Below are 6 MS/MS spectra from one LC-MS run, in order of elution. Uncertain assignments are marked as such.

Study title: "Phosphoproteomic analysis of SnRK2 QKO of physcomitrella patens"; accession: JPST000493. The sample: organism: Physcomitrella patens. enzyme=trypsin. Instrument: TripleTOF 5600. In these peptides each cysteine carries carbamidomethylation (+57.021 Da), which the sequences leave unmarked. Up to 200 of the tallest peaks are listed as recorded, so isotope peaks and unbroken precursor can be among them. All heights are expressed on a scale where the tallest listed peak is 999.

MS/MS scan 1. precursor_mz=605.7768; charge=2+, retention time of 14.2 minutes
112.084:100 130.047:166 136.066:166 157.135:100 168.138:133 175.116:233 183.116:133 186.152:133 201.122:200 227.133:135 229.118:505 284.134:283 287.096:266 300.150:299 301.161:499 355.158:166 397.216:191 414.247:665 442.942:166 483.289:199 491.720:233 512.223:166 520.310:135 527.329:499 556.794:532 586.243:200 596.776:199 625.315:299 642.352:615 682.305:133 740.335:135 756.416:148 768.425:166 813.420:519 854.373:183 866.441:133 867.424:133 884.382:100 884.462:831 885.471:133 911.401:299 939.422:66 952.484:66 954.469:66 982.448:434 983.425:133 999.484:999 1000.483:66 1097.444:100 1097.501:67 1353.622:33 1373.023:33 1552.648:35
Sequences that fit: {"LDAGNDLLGS(ph)R": "99%"}
Order taken from the database: L8-S10
Ion assignments:
| m/z | ion |
|---|---|
| 999.484 | y10-H3PO4+ |
| 884.462 | y9-H3PO4+ |
| 414.247 | y4-H3PO4+ |
| 642.352 | y6-H3PO4+ |
| 556.794 | precursor-H3PO4++ |
| 813.420 | y8-H3PO4+ |
| 229.118 | b2+ |
| 301.161 | y3-H3PO4+ |
| 527.329 | y5-H3PO4+ |
| 982.448 | y9+ |
| 625.315 | y5+ |
| 300.150 | b3+ |
| 911.401 | y8+ |
| 287.096 | internal GND |
| 175.116 | y1+ |
| 491.720 | y9++ |
| 201.122 | a2+ |
| 586.243 | b6+ |
| 596.776 | precursor-H2O++ |
| 854.373 | y7+ |
| 512.223 | y4+ |
| 740.335 | y6+ |
| 682.305 | b7-NH3+ |
| 885.471 | y9-H3PO4+ isotope |
| 1097.444 | y10+ |
| 1000.483 | y10-H3PO4+ isotope |

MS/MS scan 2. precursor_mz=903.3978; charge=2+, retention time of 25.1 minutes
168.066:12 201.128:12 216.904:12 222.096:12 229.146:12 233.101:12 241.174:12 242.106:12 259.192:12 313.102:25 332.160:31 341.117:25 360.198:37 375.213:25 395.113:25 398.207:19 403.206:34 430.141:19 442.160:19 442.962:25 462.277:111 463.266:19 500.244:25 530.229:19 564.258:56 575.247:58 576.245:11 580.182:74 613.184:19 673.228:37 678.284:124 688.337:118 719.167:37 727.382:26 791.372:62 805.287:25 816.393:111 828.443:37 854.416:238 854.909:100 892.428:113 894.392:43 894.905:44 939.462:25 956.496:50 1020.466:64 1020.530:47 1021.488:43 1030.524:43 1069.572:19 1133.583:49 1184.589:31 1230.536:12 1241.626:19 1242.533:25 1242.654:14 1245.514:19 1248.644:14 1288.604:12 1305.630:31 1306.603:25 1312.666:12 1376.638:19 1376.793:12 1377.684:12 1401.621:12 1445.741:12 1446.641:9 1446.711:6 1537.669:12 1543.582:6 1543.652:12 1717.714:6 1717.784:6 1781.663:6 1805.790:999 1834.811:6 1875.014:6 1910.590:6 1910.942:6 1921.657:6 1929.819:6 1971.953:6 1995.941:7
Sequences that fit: {"VYS(ph)AGDIQTLNGM(ox)QGR": "99%"}
Order taken from the database: V1-Y2, G5-D6, I7-Q8, L10-N11, G12-M13, Q14-R16
Ion assignments:
| m/z | ion |
|---|---|
| 1805.790 | precursor+ |
| 854.416 | precursor-H3PO4++ |
| 688.337 | b7-H3PO4+ |
| 892.428 | y8+ |
| 816.393 | b8-H3PO4+ |
| 791.372 | y7+ |
| 575.247 | b6-H3PO4+ |
| 564.258 | y5+ |
| 1133.583 | y10+ |
| 894.392 | precursor-H2O++ |
| 1030.524 | b10-H3PO4+ |
| 360.198 | y3+ |
| 673.228 | b6+ |
| 403.206 | b4-H3PO4+ |
| 1305.630 | y12+ |
| 332.160 | b3-H3PO4+ |
| 727.382 | y7-CH4SO+ |
| 1242.533 | b11+ |
| 1069.572 | y10-CH4SO+ |
| 430.141 | b3+ |
| 1241.626 | y12-CH4SO+ |
| 1376.638 | y13+ |
| 1288.604 | y12-NH3+ |
| 1312.666 | y13-CH4SO+ |
| 1543.652 | y14+ |
| 576.245 | b6-H3PO4+ isotope |

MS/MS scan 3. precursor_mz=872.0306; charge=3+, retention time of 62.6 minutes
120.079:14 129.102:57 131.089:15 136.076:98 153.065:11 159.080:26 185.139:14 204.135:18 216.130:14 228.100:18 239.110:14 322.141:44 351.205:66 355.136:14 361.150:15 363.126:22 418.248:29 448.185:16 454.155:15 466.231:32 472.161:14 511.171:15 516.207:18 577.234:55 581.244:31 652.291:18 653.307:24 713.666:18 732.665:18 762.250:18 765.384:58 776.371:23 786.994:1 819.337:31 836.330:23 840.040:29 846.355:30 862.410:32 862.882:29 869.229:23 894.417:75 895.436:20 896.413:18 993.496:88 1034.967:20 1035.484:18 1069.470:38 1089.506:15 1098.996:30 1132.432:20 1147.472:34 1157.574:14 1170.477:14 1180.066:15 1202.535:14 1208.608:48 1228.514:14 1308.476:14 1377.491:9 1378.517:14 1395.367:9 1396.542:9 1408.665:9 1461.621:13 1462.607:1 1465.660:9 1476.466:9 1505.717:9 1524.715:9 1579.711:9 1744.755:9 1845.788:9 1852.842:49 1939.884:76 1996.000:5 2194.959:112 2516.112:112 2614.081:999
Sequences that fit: {"TGYGS(ph)ESEAEDEASKVELADDFGK": "98%"}
Order taken from the database: T1-G2, G4-S5, A9-A13, S14-K15, A19-D20, G23-K24
Ion assignments:
| m/z | ion |
|---|---|
| 2614.081 | precursor+ |
| 2194.959 | y21-H3PO4+ |
| 136.076 | Imm-Y |
| 993.496 | y9+ |
| 1939.884 | y18+ |
| 894.417 | y8+ |
| 351.205 | y3+ |
| 765.384 | y7+ |
| 129.102 | y1-H2O+ |
| 577.234 | b6-H3PO4+ |
| 1852.842 | y17+ |
| 1208.608 | y11+ |
| 322.141 | b3+ |
| 1069.470 | y20-H3PO4++ |
| 466.231 | y4+ |
| 862.410 | y16++ |
| 819.337 | y22+++ |
| 159.080 | b2+ |
| 1034.967 | y19++ |
| 1132.432 | b21++ |
| 204.135 | y2+ |
| 652.291 | y6+ |
| 762.250 | b7+ |
| 448.185 | b5-H3PO4+ |
| 361.150 | b4-H2O+ |
| 120.079 | Imm-F |
| 1228.514 | y22++ |
| 1308.476 | b13-H3PO4+ |
| 1505.717 | y14-H2O+ |

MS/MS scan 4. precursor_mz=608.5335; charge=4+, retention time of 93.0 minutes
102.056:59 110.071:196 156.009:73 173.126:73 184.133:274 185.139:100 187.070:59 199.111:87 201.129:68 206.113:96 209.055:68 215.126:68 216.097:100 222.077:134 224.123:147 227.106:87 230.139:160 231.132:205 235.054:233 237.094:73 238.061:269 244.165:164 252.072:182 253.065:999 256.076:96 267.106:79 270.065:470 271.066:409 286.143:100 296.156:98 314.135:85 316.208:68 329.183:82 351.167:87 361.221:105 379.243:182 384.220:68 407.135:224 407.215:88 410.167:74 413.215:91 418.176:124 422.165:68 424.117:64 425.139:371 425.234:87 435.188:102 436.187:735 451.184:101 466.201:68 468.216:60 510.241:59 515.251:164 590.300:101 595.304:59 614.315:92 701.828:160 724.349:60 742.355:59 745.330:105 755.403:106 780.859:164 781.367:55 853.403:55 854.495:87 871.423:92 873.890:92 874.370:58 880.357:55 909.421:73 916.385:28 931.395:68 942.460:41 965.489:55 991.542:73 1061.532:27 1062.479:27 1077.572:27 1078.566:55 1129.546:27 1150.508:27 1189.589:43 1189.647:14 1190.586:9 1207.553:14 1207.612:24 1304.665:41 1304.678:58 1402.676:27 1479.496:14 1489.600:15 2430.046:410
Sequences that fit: {"ISQGEVAGEASPESHVENKAS(ph)PK": "99%"}
Order taken from the database: I1-Q3, G4-E5, G8-E9, P12-E17, N18-S21, P22-K23
Ion assignments:
| m/z | ion |
|---|---|
| 110.071 | Imm-H |
| 244.165 | y2+ |
| 515.251 | b5+ |
| 780.859 | y14++ |
| 701.828 | y12++ |
| 755.403 | y7-H3PO4+ |
| 745.330 | y13++ |
| 871.423 | b9+ |
| 614.315 | b6+ |
| 873.890 | y16++ |
| 329.183 | b3+ |
| 173.126 | a2+ |
| 909.421 | y17++ |
| 991.542 | y9-H3PO4+ |
| 384.220 | y4-H3PO4+ |
| 724.349 | y6+ |
| 468.216 | y12+++ |
| 102.056 | Imm-E |
| 781.367 | y14++ isotope |
| 853.403 | b9-H2O+ |
| 1078.566 | y10-H3PO4+ |
| 942.460 | b10+ |
| 1304.665 | y12-H3PO4+ |
| 1150.508 | y22-H2O++ |
| 1207.612 | y11-H3PO4+ |

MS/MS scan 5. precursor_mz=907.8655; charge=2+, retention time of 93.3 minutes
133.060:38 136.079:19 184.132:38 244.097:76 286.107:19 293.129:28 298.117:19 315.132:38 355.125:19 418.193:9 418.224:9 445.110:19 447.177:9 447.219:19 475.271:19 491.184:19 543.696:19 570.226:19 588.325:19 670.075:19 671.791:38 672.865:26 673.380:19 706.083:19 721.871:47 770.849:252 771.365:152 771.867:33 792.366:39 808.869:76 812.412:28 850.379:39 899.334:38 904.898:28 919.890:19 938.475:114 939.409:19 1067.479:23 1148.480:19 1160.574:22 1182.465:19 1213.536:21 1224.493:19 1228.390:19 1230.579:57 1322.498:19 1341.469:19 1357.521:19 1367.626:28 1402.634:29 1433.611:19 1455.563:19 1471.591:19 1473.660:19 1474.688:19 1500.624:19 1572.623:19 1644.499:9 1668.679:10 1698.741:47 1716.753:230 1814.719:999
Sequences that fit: {"DQAGDYEGSS(ph)HLDNVK": "45%", "DQAGDYEGS(ph)SHLDNVK": "45%"}
Too few site-determining ions to place the modification firmly.
Ion assignments for the first candidate:
| m/z | ion |
|---|---|
| 1814.719 | precursor+ |
| 938.475 | y9-H3PO4+ |
| 244.097 | b2+ |
| 1230.579 | y11-H3PO4+ |
| 315.132 | b3+ |
| 899.334 | precursor-NH3++ |
| 1402.634 | y13-H3PO4+ |
| 355.125 | b4-NH3+ |
| 588.325 | y5+ |
| 1148.480 | y10-NH3+ |
| 1357.521 | b13-H3PO4+ |
| 1471.591 | b14-H3PO4+ |
| 1473.660 | y14-H3PO4+ |
| 1500.624 | y13+ |

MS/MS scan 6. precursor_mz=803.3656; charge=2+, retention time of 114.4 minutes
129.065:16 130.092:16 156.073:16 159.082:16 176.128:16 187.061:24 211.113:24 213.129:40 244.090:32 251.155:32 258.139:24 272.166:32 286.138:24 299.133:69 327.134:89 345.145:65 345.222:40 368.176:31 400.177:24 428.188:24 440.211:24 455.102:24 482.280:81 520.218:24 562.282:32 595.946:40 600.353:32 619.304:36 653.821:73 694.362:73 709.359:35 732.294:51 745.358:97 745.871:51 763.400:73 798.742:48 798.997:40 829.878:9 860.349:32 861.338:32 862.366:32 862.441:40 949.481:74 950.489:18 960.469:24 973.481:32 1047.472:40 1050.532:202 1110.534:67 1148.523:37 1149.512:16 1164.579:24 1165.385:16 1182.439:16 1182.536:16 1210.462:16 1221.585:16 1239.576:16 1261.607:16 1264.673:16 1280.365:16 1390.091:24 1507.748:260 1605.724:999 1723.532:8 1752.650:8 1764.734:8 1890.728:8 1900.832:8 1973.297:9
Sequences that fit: {"DAGTITSVS(ph)PDHGIR": "95%"}
Order taken from the database: D1-G3, S7-V8, P10-D11, G13-R15
Ion assignments:
| m/z | ion |
|---|---|
| 1605.724 | precursor+ |
| 1050.532 | y10-H3PO4+ |
| 745.358 | b8+ |
| 327.134 | b4-H2O+ |
| 482.280 | y4+ |
| 949.481 | y9-H3PO4+ |
| 763.400 | y7-H3PO4+ |
| 694.362 | y6+ |
| 345.145 | b4+ |
| 862.441 | y8-H3PO4+ |
| 345.222 | y3+ |
| 1047.472 | y9+ |
| 1148.523 | y10+ |
| 244.090 | b3+ |
| 440.211 | b5-H2O+ |
| 950.489 | y9-H3PO4+ isotope |
| 1261.607 | y11+ |
| 1264.673 | y12-H3PO4+ |